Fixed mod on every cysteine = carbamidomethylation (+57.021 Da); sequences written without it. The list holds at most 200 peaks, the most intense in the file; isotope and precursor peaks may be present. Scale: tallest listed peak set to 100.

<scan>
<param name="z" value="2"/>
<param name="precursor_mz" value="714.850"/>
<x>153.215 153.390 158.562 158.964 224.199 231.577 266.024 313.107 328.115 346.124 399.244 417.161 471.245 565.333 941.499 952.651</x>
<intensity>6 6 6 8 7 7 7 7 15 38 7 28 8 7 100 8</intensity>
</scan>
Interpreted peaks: 941.50 y8, 471.25 y8^2, 346.12 b3 +[+42.0106]-STD, 417.16 b4 +A, 328.12 b3-H2O
Peptide: [+42.0106]-STDAAPPVEDKEK (0.90)
Modified residues: acetylation on the N-terminus
Formula: C60H97N15O25
Residues whose order the peaks leave open: S1-D3, P6-K13

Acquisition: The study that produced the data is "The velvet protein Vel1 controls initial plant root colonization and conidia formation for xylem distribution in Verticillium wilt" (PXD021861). Sample organism: Verticillium dahliae JR2. The sample: strain: JR2; material: mycelium; medium: potato dextrose medium; time: 72 h growth; extract: GFP-Trap affinity pull-down. Proteolysis: trypsin. The measurements were made on Q Exactive HF. Processing: isotope clusters collapsed and converted to charge 1; other peaks left as measured.